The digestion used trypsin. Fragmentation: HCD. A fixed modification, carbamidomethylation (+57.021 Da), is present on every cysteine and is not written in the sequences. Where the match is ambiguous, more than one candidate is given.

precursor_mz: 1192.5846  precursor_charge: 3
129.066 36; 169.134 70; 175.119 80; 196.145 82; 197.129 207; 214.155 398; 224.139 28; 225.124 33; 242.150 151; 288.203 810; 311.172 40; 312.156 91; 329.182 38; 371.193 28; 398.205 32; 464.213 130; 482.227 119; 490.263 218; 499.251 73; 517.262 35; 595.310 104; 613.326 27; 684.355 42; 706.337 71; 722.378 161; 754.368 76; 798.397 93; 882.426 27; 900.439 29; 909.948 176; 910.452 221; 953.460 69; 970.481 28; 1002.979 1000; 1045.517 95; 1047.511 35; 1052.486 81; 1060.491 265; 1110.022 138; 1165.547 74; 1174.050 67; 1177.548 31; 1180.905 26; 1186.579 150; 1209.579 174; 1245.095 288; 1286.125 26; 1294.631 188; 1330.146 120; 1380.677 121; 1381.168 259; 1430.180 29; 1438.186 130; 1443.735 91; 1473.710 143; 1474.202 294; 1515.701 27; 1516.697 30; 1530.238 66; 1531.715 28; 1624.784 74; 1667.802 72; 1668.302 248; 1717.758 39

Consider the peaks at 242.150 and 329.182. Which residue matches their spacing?
The gap is 87.032, which matches serine (S), residue mass 87.032.

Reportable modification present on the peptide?
Yes. To be listed: deamidation on N16.

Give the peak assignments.
mz,ion
175.119,y(1)
214.155,a(2)
224.139,b(2)-H2O
225.124,b(2)-NH3
242.150,b(2)
288.203,y(2)
311.172,b(3)-H2O
312.156,b(3)-NH3
329.182,b(3)
398.205,b(4)-H2O
490.263,y(4)
499.251,b(5)-H2O
517.262,b(5)
613.326,b(6)-NH3
684.355,b(7)-NH3
706.337,y(6)
722.378,y(12)++
798.397,b(8)-H2O
900.439,b(9)-NH3
909.948,y(15)++
910.452,y(15)++ isotope
970.481,b(10)-H2O
1002.979,y(17)++
1045.517,y(9)
1060.491,y(18)++
1110.022,y(19)++
1165.547,y(20)-NH3++
1174.050,y(20)++
1186.579,precursor-H2O+++
1209.579,y(21)++
1245.095,y(22)++
1286.125,y(23)-NH3++
1294.631,y(23)++
1330.146,y(24)++
1380.677,y(25)++
1381.168,y(25)++ isotope
1438.186,y(26)++
1443.735,y(12)
1473.710,y(27)++
1474.202,y(27)++ isotope
1530.238,y(28)++
1667.802,y(31)++
1668.302,y(31)++ isotope

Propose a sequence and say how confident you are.
QISSTLADTAVAAQVN(deam)GEPYDLERPLETDSDLR [99%]

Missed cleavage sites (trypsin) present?
Count: 0.

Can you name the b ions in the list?
b2, b3 and b5.